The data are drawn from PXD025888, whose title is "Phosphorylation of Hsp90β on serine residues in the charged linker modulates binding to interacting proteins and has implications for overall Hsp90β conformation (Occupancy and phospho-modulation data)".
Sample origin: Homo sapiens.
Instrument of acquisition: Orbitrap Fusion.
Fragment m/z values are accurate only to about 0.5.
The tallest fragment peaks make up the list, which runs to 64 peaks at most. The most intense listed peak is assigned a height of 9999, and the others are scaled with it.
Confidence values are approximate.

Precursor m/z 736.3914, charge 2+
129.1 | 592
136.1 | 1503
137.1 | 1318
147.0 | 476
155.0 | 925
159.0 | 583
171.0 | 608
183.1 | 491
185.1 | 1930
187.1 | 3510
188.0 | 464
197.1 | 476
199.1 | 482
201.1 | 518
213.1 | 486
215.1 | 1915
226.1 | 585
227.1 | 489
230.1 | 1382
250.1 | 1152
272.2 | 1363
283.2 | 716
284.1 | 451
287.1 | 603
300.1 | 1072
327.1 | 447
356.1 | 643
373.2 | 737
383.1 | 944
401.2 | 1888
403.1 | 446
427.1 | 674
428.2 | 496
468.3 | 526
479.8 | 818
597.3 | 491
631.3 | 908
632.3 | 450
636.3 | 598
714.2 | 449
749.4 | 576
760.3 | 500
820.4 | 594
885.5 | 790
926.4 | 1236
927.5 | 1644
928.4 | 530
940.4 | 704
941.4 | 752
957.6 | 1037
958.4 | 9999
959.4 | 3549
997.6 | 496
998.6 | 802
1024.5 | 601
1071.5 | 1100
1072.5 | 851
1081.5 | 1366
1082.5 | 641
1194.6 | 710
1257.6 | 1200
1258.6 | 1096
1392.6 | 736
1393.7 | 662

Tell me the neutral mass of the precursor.
1470.768 Da, i.e. (m/z − 1.00728) × 2.

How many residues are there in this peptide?
14 residues long.

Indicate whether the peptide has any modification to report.
Yes. Reportable: a heavy SILAC label on R14.

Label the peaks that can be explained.
136.1: Imm-Y | 185.1: y1 | 187.1: a2 | 197.1: b2-H2O | 215.1: b2 | 272.2: b3 | 356.1: y3 | 373.2: a4 | 383.1: b4-H2O | 401.2: b4 | 427.1: y4 | 479.8: y9++ | 597.3: y6 | 760.3: y7 | 940.4: y9-H2O | 941.4: y9-NH3 | 958.4: y9 | 959.4: y9 isotope | 1071.5: y10 | 1072.5: y10 isotope | 1257.6: y12 | 1258.6: y12 isotope

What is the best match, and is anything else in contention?
TLGEIPTYGLAGNR[+10.0083]
Match confidence: very high

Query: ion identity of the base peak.
m/z 958.4 represents y9, namely the last 9 residues (PTYGLAGNR), charge 1+.

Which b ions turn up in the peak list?
b2, b3 and b4.